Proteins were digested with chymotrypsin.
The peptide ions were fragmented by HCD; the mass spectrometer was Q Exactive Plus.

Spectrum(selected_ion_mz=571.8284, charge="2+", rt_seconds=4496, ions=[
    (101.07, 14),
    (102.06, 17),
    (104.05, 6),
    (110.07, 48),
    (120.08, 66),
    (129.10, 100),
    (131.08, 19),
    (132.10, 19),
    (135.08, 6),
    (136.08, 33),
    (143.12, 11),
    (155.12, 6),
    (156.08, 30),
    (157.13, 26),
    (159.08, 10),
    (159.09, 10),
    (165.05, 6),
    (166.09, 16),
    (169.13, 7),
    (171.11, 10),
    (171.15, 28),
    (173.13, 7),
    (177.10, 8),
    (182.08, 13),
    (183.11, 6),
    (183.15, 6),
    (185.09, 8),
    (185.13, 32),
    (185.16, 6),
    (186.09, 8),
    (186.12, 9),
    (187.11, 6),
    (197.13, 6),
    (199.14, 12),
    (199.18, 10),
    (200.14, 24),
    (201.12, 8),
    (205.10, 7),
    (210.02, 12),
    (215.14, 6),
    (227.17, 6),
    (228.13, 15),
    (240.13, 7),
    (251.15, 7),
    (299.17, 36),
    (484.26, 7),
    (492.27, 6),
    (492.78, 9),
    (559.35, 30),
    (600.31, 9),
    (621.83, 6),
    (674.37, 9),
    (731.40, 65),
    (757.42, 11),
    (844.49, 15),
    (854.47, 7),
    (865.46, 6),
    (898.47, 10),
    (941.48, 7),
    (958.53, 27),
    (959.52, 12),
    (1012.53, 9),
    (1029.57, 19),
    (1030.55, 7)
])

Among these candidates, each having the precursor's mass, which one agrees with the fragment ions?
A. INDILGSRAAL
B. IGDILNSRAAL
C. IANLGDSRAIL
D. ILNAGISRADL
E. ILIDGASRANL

Answer C: IANLGDSRAIL. Per candidate, the matched b and y ions number 3 for A, 3 for B, 10 for C, 5 for D and 3 for E.

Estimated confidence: high, 99%
Peaks accounted for: {"y1+": 132.10, "a2+": 157.13, "b2+": 185.13, "y2-H2O+": 227.17, "b3+": 299.17, "y5+": 559.35, "y6+": 674.37, "y7+": 731.40, "y8+": 844.49, "b9+": 898.47, "y9+": 958.53, "y10-NH3+": 1012.53, "y10+": 1029.57}